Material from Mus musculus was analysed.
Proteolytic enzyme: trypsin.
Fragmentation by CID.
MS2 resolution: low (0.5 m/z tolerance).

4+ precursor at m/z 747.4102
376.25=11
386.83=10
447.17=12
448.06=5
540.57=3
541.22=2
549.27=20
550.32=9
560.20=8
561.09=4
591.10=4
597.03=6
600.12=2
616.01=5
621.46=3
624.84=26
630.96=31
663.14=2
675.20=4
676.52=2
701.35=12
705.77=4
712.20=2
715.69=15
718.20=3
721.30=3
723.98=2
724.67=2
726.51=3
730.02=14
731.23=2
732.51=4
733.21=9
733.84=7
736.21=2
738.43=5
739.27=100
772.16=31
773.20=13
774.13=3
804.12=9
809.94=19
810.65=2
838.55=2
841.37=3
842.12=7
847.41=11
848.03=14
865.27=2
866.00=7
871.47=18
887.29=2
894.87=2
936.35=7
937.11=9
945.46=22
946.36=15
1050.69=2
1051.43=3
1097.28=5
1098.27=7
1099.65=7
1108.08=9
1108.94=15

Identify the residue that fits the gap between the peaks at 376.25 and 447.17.
The gap is 70.92, which matches alanine (A), residue mass 71.04.

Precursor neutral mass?
M = (m/z − 1.00728) × 4 = 2985.612 Da.

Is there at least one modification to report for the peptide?
Yes. The peptide carries the following: a TMT 6/10/11-plex tag on the N-terminus, a TMT 6/10/11-plex tag on K1 and a TMT 6/10/11-plex tag on K22.

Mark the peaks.
y1 +K[+229.1629] = 376.25; y2 +A = 447.17; y3 +L = 560.20; y4 +D = 675.20; y5 +P = 772.16; y5^2+ = 386.83; y8^2+ +PNN = 549.27; b13^2+ = 894.87; b14^2+ +T = 945.46; b14^3+ = 630.96; b17^2+ +PNN = 1108.08; b17^3+ = 739.27; b19^3+ +PD = 809.94; b20^3+ +L = 847.41; a4 or b21^3+ = 871.47; y2 iso1 = 448.06; y5 iso1 = 773.20

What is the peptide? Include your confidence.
{"[+229.1629]-K[+229.1629]PNTVSTSHSGSFTPNNPDLAK[+229.1629]": "98%"}

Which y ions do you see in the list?
y1, y2, y3, y4, y5 and y8.

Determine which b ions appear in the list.
b13, b14, b17, b19 and b20.

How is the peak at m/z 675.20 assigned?
The signal at m/z 675.20 corresponds to y4, namely the last 4 residues (DLAK), charge 1+.

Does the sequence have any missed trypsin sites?
None.